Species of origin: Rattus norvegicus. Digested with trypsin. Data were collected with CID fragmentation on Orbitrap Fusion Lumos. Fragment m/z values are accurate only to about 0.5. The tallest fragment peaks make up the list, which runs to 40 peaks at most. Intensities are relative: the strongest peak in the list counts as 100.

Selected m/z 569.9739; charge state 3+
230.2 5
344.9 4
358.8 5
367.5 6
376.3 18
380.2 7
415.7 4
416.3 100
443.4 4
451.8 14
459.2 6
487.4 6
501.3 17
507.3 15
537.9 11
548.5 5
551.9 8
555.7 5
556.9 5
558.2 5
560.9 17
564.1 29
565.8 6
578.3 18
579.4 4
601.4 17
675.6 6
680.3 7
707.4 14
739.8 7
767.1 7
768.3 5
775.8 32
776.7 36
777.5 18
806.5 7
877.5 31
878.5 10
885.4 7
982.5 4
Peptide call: (tmt)-SNREDAVEAMK(tmt)
Conf.: almost certain
Close rivals: n/a
Calculated monoisotopic mass: 1706.9027 Da
Precursor error: -1.7 ppm
Backbone bonds with an ion: 7 of 10
Precursor neutral mass: 1706.900 Da
Annotated peaks:
m/z 358.8: b4²⁺
m/z 376.3: y1
m/z 416.3: b5²⁺
m/z 451.8: b6²⁺
m/z 501.3: b7²⁺
m/z 507.3: y2
m/z 556.9: b8-H2O²⁺
m/z 564.1: precursor-H2O³⁺
m/z 565.8: b8²⁺
m/z 578.3: y3
m/z 579.4: y3 isotope
m/z 601.4: b9²⁺
m/z 707.4: y4
m/z 806.5: y5
m/z 877.5: y6
m/z 878.5: y6 isotope
m/z 885.4: b6-NH3